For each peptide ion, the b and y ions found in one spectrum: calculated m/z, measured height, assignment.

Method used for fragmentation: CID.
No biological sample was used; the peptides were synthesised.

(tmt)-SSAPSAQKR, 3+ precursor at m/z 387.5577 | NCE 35
mz[175.119]=15 <y(1)+>
mz[251.658]=8 <y(4)++>
mz[295.174]=4 <y(5)++>
mz[303.214]=9 <y(2)+>
mz[317.202]=2 <b(1)+>
mz[343.701]=94 <y(6)++>
mz[379.219]=11 <y(7)++>
mz[404.234]=12 <b(2)+>
mz[422.735]=2 <y(8)++>
mz[431.272]=27 <y(3)+>
mz[475.271]=100 <b(3)+>
mz[493.777]=3 <b(8)++>
mz[502.310]=28 <y(4)+>
mz[572.324]=5 <b(4)+>
mz[589.342]=28 <y(5)+>
mz[659.356]=8 <b(5)+>
mz[686.394]=7 <y(6)+>
mz[730.393]=2 <b(6)+>
mz[858.452]=1 <b(7)+>

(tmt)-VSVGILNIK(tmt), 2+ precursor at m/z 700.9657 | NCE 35
mz[329.239]=49 <b(1)+>
mz[376.276]=60 <y(1)+>
mz[415.289]=3 <y(5)++>
mz[416.271]=51 <b(2)+>
mz[489.360]=31 <y(2)+>
mz[515.339]=48 <b(3)+>
mz[572.361]=41 <b(4)+>
mz[603.403]=58 <y(3)+>
mz[685.445]=62 <b(5)+>
mz[716.487]=67 <y(4)+>
mz[798.529]=41 <b(6)+>
mz[829.571]=18 <y(5)+>
mz[886.592]=100 <y(6)+>
mz[912.572]=36 <b(7)+>
mz[985.661]=34 <y(7)+>
mz[1025.656]=41 <b(8)+>
mz[1072.693]=98 <y(8)+>

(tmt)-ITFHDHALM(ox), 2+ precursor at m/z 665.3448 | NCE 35
mz[279.137]=5 <y(2)+>
mz[343.254]=2 <b(1)+>
mz[350.174]=2 <y(3)+>
mz[444.302]=32 <b(2)+>
mz[487.233]=10 <y(4)+>
mz[490.761]=41 <b(6)++>
mz[526.280]=100 <b(7)++>
mz[582.822]=88 <b(8)++>
mz[591.370]=5 <b(3)+>
mz[602.260]=5 <y(5)+>
mz[728.429]=7 <b(4)+>
mz[843.456]=27 <b(5)+>
mz[980.515]=12 <b(6)+>
mz[987.435]=5 <y(8)+>
mz[1051.552]=7 <b(7)+>